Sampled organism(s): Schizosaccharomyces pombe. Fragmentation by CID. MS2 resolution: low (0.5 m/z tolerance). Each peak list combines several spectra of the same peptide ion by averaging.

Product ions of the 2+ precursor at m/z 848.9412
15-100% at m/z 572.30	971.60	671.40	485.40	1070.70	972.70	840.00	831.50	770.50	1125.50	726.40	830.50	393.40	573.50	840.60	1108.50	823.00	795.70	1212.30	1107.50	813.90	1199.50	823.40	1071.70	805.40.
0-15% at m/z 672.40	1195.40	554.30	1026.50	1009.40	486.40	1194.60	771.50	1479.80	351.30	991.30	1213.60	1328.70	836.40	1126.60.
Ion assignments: 485.40 -> y5 | 572.30 -> y6 | 671.40 -> y7 | 770.50 -> y8 | 971.60 -> y10 | 1070.70 -> y11 | 1199.50 -> y12 | 1328.70 -> y13 | 726.40 -> b6 | 1026.50 -> b9 | 1125.50 -> b10 | 1479.80 -> b14 | 351.30 -> b3-H2O | 823.40 -> b7-NH3 | 1009.40 -> b9-NH3 | 1107.50 -> b10-H2O | 1108.50 -> b10-NH3 | 1194.60 -> b11-H2O | 554.30 -> y6-H2O or b10-H2O++ | 840.00 -> p-H2O++ | 486.40 -> y5 iso1 | 672.40 -> y7 iso1 | 771.50 -> y8 iso1 | 972.70 -> y10 iso1 | 1071.70 -> y11 iso1 | 1126.60 -> b10 iso1
Candidate sequences: {"Q[-17.0265]KEEEVNSVVSPGIAK": 0.99}
From protein: Nucleolar protein 9 (nop9, Q92347); Residues: 16-31; Protein's organism: Schizosaccharomyces pombe; Order not shown by the fragments: Q1-E3, N7-S8, P12-I14, A15-K16